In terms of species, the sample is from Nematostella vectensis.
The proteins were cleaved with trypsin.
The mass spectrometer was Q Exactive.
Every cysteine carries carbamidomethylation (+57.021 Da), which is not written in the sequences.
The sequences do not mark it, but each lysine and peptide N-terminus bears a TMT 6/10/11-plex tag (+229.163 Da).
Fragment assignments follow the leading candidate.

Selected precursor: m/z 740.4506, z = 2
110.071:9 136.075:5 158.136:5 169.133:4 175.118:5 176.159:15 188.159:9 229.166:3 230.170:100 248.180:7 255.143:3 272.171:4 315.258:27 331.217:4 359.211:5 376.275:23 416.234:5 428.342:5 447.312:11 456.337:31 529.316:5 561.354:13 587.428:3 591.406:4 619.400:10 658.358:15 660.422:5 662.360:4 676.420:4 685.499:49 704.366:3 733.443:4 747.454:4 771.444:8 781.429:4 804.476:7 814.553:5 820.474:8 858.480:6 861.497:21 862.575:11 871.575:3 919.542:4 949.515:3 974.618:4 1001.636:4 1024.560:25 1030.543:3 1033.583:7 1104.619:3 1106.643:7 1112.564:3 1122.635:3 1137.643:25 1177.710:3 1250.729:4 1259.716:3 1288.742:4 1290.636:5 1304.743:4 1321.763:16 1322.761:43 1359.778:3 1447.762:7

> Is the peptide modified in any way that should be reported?
No modifications to list.

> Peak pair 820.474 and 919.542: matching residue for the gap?
Observed 99.068, residue mass 99.068, matched to valine (V).

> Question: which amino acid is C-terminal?
That is lysine (K).

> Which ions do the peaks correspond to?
{"y1 +K": 376.275, "y2 +A": 447.312, "y3 +N": 561.354, "y4 +V": 660.422, "y5 +S": 747.454, "y6 +G": 804.476, "y7 +G": 861.497, "y8 +Y": 1024.560, "y9 +I": 1137.643, "b2 +II": 456.337, "b3 +Y": 619.400, "b4 +G": 676.420, "b5 +G": 733.443, "b6 +S": 820.474, "b7 +V": 919.542, "b8 +N": 1033.583, "b9 +A": 1104.619, "a1": 315.258, "a2": 428.342, "a3": 591.406, "immonium Y": 136.075, "whole tag": 230.170}

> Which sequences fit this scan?
1. IIYGGSVNAK, probability 0.99

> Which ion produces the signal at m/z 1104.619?
Identity of m/z 1104.619: b9 - the first 9 residues (IIYGGSVNA), charge 1+.

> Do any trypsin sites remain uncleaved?
No.